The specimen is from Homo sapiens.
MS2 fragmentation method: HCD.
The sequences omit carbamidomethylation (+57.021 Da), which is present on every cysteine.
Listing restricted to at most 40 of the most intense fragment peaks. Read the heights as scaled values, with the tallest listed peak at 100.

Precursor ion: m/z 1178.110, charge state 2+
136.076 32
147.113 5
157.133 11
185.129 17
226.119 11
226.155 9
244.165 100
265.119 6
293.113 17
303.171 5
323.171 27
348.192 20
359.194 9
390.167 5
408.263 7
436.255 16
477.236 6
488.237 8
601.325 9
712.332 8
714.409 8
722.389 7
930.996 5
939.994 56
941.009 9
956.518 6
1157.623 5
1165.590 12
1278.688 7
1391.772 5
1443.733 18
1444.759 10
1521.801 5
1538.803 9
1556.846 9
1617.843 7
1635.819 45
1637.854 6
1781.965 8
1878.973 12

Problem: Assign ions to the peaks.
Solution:
147.113: y1 +K
244.165: y2 +P
359.194: y3 +D
488.237: y4 +E
601.325: y5 +L
714.409: y6 +L
956.518: y8 +LE
1157.623: y10 +NS
1443.733: y13 +GTQ
1556.846: y14 +I
1878.973: y17 +PPQ
939.994: y17^2
185.129: b2 +AI
348.192: b3 +Y
477.236: b4 +E
226.155: y2-18
1538.803: y14-18
930.996: y17-18^2
157.133: a2
226.119: int. PQ
265.119: int. YE-28
293.113: int. YE
323.171: int. PPQ
390.167: int. YEP
436.255: int. PPQI
136.076: immonium Y

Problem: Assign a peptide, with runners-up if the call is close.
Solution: AIYEPPQIGTQNSLELLEDPK - 99%

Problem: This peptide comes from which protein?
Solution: Nuclear protein localization protein 4 homolog (NPLOC4, Q8TAT6), residues 272 to 292.

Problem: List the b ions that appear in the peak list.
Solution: b2, b3 and b4.

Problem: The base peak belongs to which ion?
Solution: That's y2 at m/z 244.165, in other words the last 2 residues (PK), charge 1+.